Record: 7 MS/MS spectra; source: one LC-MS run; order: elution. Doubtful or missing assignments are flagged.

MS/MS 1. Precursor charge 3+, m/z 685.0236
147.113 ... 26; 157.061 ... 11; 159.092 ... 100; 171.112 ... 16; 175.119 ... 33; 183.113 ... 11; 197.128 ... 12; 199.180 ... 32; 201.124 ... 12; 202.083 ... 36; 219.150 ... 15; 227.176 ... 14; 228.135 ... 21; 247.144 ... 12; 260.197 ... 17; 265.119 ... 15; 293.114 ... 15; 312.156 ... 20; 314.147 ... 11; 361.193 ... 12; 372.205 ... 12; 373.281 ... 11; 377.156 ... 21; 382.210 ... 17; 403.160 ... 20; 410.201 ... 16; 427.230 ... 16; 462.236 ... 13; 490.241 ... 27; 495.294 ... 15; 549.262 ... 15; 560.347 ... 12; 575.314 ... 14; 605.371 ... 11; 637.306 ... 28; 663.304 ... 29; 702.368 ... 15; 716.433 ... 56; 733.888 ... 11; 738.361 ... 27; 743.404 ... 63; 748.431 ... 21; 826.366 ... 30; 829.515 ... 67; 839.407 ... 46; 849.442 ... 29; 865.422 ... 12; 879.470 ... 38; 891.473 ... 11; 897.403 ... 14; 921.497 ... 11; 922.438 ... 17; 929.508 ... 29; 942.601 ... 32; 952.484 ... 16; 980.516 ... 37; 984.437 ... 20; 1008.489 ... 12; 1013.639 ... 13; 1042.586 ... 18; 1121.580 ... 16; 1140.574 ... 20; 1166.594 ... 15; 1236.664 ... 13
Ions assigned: {"y1 +R": 175.119, "y4 +TAD": 462.236, "y5 +L": 575.314, "y7 +PA": 743.404, "y7²⁺": 372.205, "y9 +SV": 929.508, "y10 +L": 1042.586, "y12 +GH": 1236.664, "y14²⁺ +MV": 733.888, "y17²⁺ +N(deam)SI": 891.473}
Candidates:
  NGVN(deam)SIMVGHLSVPALTADR at M+1 [0.65]
  N(deam)GVNSIMVGHLSVPALTADR at M+1 [0.20]
  anything else [0.15]

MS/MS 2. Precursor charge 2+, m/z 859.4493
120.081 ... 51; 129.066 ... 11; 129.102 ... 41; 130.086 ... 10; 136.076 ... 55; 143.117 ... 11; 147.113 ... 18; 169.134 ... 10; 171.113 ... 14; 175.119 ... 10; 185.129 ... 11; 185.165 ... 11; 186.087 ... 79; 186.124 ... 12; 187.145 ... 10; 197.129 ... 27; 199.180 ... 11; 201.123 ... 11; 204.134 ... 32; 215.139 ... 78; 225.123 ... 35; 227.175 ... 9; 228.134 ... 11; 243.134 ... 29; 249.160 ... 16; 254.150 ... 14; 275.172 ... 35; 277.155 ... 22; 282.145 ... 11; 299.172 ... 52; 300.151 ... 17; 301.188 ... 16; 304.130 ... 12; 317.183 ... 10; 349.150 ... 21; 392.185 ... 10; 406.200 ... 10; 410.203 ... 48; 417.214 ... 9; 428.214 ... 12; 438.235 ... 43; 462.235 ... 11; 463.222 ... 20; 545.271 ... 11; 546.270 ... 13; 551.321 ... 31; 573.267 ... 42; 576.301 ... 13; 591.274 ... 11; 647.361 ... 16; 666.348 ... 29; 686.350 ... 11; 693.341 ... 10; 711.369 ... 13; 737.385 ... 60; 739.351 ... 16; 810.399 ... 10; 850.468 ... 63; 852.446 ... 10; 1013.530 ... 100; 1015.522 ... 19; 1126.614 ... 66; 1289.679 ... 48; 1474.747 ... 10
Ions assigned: {"y1 +K": 147.113, "y2 +G": 204.134, "y3 +A": 275.172, "y4 +Y": 438.235, "y5 +L": 551.321, "y6 +D": 666.348, "y7 +A": 737.385, "y8 +L": 850.468, "y9 +Y": 1013.530, "y10 +L": 1126.614, "y11 +Y": 1289.679, "y13 +GQ": 1474.747, "b2 +EL": 243.134, "b3 +G": 300.151, "b4 +Q": 428.214, "b5 +Y": 591.274, "y1-H2O": 129.102, "y1-NH3": 130.086, "y2-H2O": 186.124, "b2-H2O": 225.123, "b3-H2O": 282.145, "b4-H2O": 410.203, "b5-H2O": 573.267, "b6-H2O": 686.350, "a2": 215.139, "int. AG": 129.066, "int. LG-CO": 143.117, "int. LG": 171.113, "int. LA": 185.129, "int. GQ": 186.087, "int. YL-CO": 249.160, "int. YL": 277.155, "int. LGQ": 299.172, "int. GQY": 349.150, "int. DLY": 392.185, "int. LGQY": 462.235, "int. YLAD": 463.222, "immonium Y": 136.076}
Candidates:
  ELGQYLYLADLYAGK at M+1 [0.99]
Elemental formula: C81H121N17O24

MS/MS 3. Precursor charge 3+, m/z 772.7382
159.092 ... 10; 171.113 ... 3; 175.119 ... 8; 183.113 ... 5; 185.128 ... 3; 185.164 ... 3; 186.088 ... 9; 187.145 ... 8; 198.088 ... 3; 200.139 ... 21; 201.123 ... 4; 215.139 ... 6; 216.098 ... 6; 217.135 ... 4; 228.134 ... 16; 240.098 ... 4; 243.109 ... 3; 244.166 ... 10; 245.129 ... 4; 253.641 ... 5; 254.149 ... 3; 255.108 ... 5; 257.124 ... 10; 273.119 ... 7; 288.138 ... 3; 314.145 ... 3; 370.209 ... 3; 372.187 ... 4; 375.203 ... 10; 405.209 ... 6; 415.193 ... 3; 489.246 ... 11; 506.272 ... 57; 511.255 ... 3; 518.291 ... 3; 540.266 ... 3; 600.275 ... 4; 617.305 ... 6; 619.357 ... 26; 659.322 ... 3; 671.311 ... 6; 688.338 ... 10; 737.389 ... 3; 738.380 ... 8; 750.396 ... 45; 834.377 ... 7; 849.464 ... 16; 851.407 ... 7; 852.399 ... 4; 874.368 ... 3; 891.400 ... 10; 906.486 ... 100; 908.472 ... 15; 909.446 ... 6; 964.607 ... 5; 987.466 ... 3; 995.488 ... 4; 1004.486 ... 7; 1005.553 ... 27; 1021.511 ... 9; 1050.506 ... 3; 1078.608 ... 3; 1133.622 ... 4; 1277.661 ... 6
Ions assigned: {"y1 +R": 175.119, "y4 +PFS": 506.272, "y4²⁺": 253.641, "y5 +L": 619.357, "b2 +NL": 228.134, "b3 +F": 375.203, "b4 +N": 489.246, "b5 +Q": 617.305, "b6 +A": 688.338, "b7 +Y": 851.407, "b9 +GI": 1021.511, "b5-NH3": 600.275, "b6-NH3": 671.311, "b7-NH3": 834.377, "b8-NH3": 891.400, "b9-NH3": 1004.486, "a2": 200.139, "int. GSQ-H2O": 255.108, "int. GSQ": 273.119, "int. NQA": 314.145, "int. GSQV": 372.187}
Candidates:
  NLFNQAYGIGSQVGVM(ox)LPFSR at M+2 [0.90]
Elemental formula: C104H160N28O30S

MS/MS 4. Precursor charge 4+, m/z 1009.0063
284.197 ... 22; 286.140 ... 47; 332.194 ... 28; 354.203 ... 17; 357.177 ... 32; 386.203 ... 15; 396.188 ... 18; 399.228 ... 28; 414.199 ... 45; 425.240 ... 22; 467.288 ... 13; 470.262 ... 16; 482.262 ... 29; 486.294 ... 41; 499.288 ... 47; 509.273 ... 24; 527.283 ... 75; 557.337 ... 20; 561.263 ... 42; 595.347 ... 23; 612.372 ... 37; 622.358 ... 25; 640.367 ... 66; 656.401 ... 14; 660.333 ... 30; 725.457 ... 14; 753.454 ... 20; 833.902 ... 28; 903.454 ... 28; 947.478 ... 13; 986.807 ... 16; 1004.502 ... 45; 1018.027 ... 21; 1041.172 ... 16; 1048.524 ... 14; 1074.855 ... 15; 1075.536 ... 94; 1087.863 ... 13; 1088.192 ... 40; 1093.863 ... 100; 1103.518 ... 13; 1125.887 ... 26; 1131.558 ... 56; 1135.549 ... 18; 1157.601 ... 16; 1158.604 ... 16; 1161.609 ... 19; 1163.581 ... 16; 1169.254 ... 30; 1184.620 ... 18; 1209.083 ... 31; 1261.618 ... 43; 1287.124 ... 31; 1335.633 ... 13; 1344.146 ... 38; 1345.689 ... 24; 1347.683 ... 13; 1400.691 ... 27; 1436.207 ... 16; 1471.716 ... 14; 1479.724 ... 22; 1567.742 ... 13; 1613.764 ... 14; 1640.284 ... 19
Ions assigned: {"y3 +ANK": 332.194, "y6 +GGD": 561.263, "y7 +V": 660.333, "y10 +GSV": 903.454, "y11 +T": 1004.502, "y12 +A": 1075.536, "y13 +W": 1261.618, "y17²⁺": 833.902, "y22²⁺": 1135.549, "y23²⁺ +F": 1209.083, "y25²⁺ +GV": 1287.124, "y26²⁺ +N": 1344.146, "y27²⁺ +L": 1400.691, "y28²⁺ +A": 1436.207, "y29²⁺ +S": 1479.724, "y29³⁺": 986.807, "y30³⁺ +Y": 1041.172, "y31³⁺ +T": 1074.855, "y32²⁺ +G": 1640.284, "y32³⁺": 1093.863, "y33³⁺ +I": 1131.558, "y34³⁺ +L": 1169.254, "b4": 357.177, "b5 +G": 414.199, "b6 +L": 527.283, "b7 +L": 640.367, "b8 +I": 753.454, "b12": 1161.609, "y26-NH3²⁺": 1335.633, "b5-H2O": 396.188, "b6-H2O": 509.273, "b7-H2O": 622.358, "a5": 386.203, "a6": 499.288, "a7": 612.372, "a8": 725.457, "int. GLL": 284.197, "int. GID": 286.140, "int. IDGL": 399.228}
Candidates:
  AGIDGLLIGTYSALNGVFGNRFEGPNHWATGSVVGGDANK at M+1 [0.99]
Elemental formula: C179H271N51O56

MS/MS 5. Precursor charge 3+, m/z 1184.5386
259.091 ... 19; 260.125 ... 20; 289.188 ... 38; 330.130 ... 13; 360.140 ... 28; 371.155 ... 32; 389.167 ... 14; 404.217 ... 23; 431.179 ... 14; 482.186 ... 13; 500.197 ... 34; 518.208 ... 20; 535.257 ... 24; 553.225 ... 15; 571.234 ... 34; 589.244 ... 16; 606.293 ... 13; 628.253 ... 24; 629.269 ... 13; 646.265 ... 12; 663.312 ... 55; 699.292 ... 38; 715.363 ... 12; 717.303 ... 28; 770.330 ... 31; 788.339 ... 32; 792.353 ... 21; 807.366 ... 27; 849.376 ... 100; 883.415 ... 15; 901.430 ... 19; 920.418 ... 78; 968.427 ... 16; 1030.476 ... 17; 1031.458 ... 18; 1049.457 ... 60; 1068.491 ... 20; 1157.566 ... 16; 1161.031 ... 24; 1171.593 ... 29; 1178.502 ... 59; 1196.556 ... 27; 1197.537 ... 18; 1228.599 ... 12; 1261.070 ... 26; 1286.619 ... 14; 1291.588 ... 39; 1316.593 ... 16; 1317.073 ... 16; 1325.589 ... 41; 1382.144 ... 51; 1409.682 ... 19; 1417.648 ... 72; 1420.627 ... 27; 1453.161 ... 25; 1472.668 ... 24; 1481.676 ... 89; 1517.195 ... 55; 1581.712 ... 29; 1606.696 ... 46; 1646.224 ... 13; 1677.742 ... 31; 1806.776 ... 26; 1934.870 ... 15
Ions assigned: {"y3 +AAK": 289.188, "y4 +D": 404.217, "y5 +M": 535.257, "y6 +A": 606.293, "y7 +G": 663.312, "y8 +E": 792.353, "y9 +G": 849.376, "y10 +A": 920.418, "y11 +E": 1049.457, "y12 +E": 1178.502, "y13 +L": 1291.588, "y14 +E": 1420.627, "y16 +GE": 1606.696, "y17 +A": 1677.742, "y18 +E": 1806.776, "y19 +K": 1934.870, "y23²⁺": 1161.031, "y24²⁺ +A": 1196.556, "y25²⁺ +E": 1261.070, "y26²⁺ +E": 1325.589, "y27²⁺ +L": 1382.144, "y28²⁺ +A": 1417.648, "y29²⁺ +A": 1453.161, "y30²⁺ +G": 1481.676, "y31²⁺ +A": 1517.195, "y32²⁺ +E": 1581.712, "y33²⁺ +E": 1646.224, "b3 +SAT": 260.125, "b4 +E": 389.167, "b5 +E": 518.208, "b6 +A": 589.244, "b7 +G": 646.265, "b8 +A": 717.303, "b9 +A": 788.339, "b10 +L": 901.430, "b11 +E": 1030.476, "y11-H2O": 1031.458, "y26-H2O²⁺": 1316.593, "y26-NH3²⁺": 1317.073, "y30-H2O²⁺": 1472.668, "b4-H2O": 371.155, "b5-H2O": 500.197, "b6-H2O": 571.234, "b7-H2O": 628.253, "b8-H2O": 699.292, "b9-H2O": 770.330, "b10-H2O": 883.415, "int. EE": 259.091, "int. EEA": 330.130, "int. TEE": 360.140, "int. ATEE": 431.179}
Candidates:
  SATEEAGAALEEAGESLKEAGEELEEAGEGAMDAAK at M+1 [0.99]
Elemental formula: C144H232N38O64S

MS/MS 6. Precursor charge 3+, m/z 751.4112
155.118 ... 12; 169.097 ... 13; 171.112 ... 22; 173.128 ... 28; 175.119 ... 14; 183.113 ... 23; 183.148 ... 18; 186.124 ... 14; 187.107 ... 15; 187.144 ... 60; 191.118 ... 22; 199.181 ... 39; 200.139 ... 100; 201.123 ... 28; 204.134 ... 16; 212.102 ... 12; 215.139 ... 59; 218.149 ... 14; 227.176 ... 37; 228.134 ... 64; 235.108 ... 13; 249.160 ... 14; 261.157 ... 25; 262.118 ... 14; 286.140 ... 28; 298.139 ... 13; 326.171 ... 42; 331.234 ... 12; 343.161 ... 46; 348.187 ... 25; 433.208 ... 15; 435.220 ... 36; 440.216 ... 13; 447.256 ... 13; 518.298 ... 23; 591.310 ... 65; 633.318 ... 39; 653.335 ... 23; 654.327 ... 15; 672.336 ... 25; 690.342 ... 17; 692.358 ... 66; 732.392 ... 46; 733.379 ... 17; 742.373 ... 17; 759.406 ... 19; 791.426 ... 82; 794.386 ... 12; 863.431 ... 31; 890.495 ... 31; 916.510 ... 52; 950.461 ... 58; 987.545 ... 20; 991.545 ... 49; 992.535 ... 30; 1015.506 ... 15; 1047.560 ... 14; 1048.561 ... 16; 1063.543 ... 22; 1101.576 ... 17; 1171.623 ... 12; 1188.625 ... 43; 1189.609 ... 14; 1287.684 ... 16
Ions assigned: {"y2 +GK": 204.134, "y4 +GS": 348.187, "y5 +S": 435.220, "y7 +GV": 591.310, "y8 +T": 692.358, "y9 +V": 791.426, "y10 +V": 890.495, "y11 +T": 991.545, "y15²⁺": 732.392, "b2 +NI": 228.134, "b3 +N(deam)": 343.161, "b6 +VTF": 690.342, "b9 +PLD": 1015.506, "y2-H2O": 186.124, "y2-NH3": 187.107, "b6-H2O": 672.336, "a2": 200.139, "int. PLD": 326.171}
Candidates:
  NIN(deam)VTFPLDMLTVVTGVSGSGK at M+2 [0.85]
  anything else [0.15]
Elemental formula: C99H164N24O33S

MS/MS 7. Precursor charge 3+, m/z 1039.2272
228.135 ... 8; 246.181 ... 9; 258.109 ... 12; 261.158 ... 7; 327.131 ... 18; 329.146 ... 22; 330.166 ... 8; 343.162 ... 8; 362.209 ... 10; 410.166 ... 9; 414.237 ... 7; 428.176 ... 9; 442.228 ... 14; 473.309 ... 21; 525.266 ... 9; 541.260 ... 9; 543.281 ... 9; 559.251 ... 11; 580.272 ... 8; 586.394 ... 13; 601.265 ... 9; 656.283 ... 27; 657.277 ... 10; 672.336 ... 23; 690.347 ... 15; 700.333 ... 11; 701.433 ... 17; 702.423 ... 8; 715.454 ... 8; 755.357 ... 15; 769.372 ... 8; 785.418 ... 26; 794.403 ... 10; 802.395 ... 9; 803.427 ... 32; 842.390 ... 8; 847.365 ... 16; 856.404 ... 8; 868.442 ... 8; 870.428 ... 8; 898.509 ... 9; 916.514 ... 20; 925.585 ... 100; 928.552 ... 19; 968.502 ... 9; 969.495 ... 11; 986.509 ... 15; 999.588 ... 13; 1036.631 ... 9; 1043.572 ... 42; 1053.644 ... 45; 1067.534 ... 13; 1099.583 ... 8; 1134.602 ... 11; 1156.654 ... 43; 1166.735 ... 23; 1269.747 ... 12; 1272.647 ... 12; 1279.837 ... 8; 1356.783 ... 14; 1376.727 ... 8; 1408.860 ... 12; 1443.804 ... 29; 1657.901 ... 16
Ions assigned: {"y2 +VK": 246.181, "y4 +NL": 473.309, "y5 +I": 586.394, "y8 +NID": 928.552, "y9 +D": 1043.572, "y10 +L": 1156.654, "y11 +L": 1269.747, "y12 +S": 1356.783, "y13 +S": 1443.804, "y15 +DV": 1657.901, "y20²⁺": 1099.583, "b3 +GAE": 258.109, "b4 +A": 329.146, "b5 +I": 442.228, "b6 +T": 543.281, "b7 +F": 690.347, "b8 +L": 803.427, "b9 +I": 916.514, "b6-H2O": 525.266, "b7-H2O": 672.336, "b8-H2O": 785.418, "b9-H2O": 898.509, "a5": 414.237, "int. NI": 228.135, "int. FL": 261.158, "int. PND": 327.131, "int. DTI": 330.166, "int. LDN": 343.162, "int. ITF": 362.209, "int. PNDT": 428.176, "int. PNDTI": 541.260}
Candidates:
  GAEAITFLIPNDTIDVSSLLDNIDINLVK at M+2 [0.90]
  GAEAITFLIPN(deam)DTIDVSSLLDNIDINLVK at M+1 [0.10]
Deamidation and a 13C precursor both add about 1 Da.
Elemental formula: C139H229N33O47

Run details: The biological source of the sample is Maribacter sp. MAR_2009_72. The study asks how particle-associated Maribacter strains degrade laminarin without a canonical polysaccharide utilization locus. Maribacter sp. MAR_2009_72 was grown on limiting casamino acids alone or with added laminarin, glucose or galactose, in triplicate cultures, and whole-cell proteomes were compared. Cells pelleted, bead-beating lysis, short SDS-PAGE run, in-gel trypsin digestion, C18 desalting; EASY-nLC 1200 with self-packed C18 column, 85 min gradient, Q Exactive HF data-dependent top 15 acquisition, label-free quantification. Recorded for this sample: strain: MAR_2009_72 (DSM 29384); material: cells; medium: HaHa_100V with 0.3 g/L casamino acids; treatment: galactose; dose: 2 g/L; time: harvest at OD600 0.25. The digest was prepared with trypsin. How were the spectra acquired? On Q Exactive HF, using HCD.